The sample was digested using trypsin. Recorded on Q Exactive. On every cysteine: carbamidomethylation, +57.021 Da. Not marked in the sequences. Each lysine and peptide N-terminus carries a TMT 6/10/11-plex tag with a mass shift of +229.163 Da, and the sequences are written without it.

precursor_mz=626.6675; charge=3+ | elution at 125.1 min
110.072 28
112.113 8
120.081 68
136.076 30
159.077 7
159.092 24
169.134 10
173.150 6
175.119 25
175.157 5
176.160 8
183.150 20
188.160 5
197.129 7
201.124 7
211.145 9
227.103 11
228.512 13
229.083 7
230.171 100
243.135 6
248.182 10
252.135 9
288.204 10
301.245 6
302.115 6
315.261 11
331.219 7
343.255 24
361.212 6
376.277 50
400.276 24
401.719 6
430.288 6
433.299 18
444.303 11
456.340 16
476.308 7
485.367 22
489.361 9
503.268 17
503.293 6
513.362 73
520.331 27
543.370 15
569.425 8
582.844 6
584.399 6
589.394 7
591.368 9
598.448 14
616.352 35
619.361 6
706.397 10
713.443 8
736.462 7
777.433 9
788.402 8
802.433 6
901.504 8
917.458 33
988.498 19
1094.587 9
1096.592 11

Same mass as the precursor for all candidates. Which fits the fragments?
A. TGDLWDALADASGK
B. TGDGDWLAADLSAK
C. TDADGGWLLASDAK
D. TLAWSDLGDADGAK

Option: A; peptide: TGDLWDALADASGK.

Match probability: 0.99
Assigned peaks:
| m/z | ion |
|---|---|
| 376.277 | y1 |
| 433.299 | y2 |
| 520.331 | y3 |
| 591.368 | y4 |
| 706.397 | y5 |
| 777.433 | y6 |
| 331.219 | b1 |
| 503.268 | b3 |
| 616.352 | b4 |
| 802.433 | b5 |
| 917.458 | b6 |
| 988.498 | b7 |
| 159.092 | immonium W |
| 230.171 | cleaved tag |